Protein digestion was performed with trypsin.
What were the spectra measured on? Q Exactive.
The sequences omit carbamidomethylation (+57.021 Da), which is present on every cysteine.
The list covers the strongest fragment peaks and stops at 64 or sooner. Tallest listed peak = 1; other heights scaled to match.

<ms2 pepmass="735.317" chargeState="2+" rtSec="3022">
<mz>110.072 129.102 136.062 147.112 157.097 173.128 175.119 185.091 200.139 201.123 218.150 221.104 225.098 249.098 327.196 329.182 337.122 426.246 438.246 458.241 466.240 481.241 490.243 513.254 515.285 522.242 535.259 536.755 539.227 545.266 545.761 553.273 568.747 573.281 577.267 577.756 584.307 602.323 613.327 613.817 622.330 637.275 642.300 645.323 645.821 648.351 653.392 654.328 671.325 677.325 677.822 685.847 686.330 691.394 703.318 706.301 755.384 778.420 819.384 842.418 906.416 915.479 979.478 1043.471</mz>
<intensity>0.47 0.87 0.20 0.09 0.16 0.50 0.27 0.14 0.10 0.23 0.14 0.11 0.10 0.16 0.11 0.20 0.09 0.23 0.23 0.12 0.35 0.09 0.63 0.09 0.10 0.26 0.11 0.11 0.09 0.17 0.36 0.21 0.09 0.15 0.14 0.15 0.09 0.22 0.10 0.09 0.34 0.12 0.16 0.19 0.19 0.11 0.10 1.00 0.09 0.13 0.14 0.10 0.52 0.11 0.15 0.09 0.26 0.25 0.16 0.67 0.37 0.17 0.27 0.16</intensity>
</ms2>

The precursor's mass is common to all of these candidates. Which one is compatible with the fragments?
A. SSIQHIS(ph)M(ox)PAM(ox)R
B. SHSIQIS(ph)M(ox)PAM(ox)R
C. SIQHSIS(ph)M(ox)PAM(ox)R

It is C, SIQHSIS(ph)M(ox)PAM(ox)R.

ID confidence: very high
Marked peaks: 490.243 = y4, 686.330 = precursor-H3PO4^2+, 173.128 = a2, 110.072 = immonium H, 906.416 = y8-H3PO4, 466.240 = b4, 175.119 = y1, 522.242 = y9-H3PO4^2+, 438.246 = a4, 201.123 = b2, 426.246 = y4-CH4SO, 553.273 = b5, 329.182 = b3, 819.384 = y7-H3PO4, 1043.471 = y9-H3PO4, 573.281 = y5-CH4SO, 703.318 = precursor-CH4SO^2+, 637.275 = y5, 648.351 = b6-H2O, 535.259 = b5-H2O, 706.301 = y6-H3PO4, 539.227 = b9^2+